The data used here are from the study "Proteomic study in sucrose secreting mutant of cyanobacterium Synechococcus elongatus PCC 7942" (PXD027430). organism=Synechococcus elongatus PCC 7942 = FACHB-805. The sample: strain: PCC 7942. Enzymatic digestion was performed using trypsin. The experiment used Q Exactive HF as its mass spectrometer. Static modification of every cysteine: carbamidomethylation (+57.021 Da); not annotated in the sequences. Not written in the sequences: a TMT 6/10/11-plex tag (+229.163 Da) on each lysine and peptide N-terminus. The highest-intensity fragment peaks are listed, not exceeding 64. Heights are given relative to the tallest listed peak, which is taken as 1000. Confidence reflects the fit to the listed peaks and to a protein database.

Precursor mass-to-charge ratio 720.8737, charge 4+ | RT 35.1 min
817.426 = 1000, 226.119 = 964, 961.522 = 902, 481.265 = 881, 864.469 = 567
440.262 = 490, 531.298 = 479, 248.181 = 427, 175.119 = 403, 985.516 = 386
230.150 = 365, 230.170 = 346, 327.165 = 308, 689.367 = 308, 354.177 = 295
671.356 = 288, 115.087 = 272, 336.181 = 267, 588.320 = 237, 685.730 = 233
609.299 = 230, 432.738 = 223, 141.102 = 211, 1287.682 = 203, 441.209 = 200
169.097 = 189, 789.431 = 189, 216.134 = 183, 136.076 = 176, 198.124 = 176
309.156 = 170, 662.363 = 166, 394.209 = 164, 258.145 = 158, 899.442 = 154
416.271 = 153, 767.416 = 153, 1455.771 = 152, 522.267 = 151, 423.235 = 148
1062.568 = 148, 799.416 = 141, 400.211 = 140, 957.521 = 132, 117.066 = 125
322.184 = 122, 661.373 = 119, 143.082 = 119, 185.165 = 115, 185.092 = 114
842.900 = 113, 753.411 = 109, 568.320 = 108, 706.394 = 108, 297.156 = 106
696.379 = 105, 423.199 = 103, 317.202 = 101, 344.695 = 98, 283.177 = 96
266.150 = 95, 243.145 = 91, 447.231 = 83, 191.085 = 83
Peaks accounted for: 175.119 (y1), 440.262 (y4), 568.320 (y5), 696.379 (y6), 767.416 (y7), 864.469 (y8), 432.738 (y8++), 961.522 (y9), 481.265 (y9++), 1062.568 (y10), 1287.682 (y12), 1455.771 (y14), 317.202 (b1), 416.271 (b2), 531.298 (b3), 588.320 (b4), 689.367 (b5), 817.426 (b6), 985.516 (b8), 423.235 (y4-NH3), 671.356 (b5-H2O), 799.416 (b6-H2O), 661.373 (a5), 789.431 (a6), 957.521 (a8), 141.102 (int PA-CO), 169.097 (int PA), 185.092 (int SP), 198.124 (int QP-CO), 226.119 (int QP), 266.150 (int PAP), 297.156 (int QPA), 309.156 (int TQP-H2O), 327.165 (int TQP), 354.177 (int PQQ), 394.209 (int QPAP), 441.209 (int PQQS), 522.267 (int PAPQQ), 609.299 (int PAPQQS), 230.170 (intact tag)
Assignment: SVDGTQPAPQQSPAPQTPPAQQPPAR 0.99
Error: -2.5 ppm
Intensity explained: 75%
Bond coverage: 17 of 25
Observed mass: 2879.466 Da
Residues whose order the peaks leave open: P7-A8, P9-S12, P13-A14, P15-Q16, P23-A25